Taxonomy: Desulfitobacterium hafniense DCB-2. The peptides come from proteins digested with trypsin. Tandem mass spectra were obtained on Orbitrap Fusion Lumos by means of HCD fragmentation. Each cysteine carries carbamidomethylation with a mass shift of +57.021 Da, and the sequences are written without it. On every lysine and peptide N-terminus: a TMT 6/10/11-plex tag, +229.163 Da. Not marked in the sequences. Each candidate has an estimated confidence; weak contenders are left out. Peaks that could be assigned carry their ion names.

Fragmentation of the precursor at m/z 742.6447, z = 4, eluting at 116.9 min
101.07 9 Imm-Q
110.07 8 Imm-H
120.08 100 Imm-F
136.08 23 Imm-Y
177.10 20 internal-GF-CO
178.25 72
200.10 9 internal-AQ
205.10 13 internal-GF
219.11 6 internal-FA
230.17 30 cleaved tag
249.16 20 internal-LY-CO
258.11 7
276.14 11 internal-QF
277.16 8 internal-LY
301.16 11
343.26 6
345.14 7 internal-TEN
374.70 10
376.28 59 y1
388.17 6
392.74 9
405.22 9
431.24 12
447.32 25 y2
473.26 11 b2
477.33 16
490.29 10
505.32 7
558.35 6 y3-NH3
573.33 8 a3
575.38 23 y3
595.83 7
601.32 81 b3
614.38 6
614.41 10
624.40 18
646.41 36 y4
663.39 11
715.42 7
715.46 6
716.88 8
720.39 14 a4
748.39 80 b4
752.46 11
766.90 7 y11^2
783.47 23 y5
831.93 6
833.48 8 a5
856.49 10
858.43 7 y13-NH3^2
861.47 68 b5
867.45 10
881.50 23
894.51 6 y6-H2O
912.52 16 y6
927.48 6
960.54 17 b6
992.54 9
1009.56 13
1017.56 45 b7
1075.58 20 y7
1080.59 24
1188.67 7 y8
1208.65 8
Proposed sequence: ENQFLVGFAAETENLYEHAQAK 0.99
Modified residues: only the fixed ones; Backbone bonds with an ion: 15 of 21; Protein: Coenzyme A biosynthesis bifunctional protein CoaBC (coaBC, B8FSC0); Species: Desulfitobacterium hafniense; Observed mass: 2966.550 Da; Residues the ladder does not order: E1-N2, F8-E11, T12-N14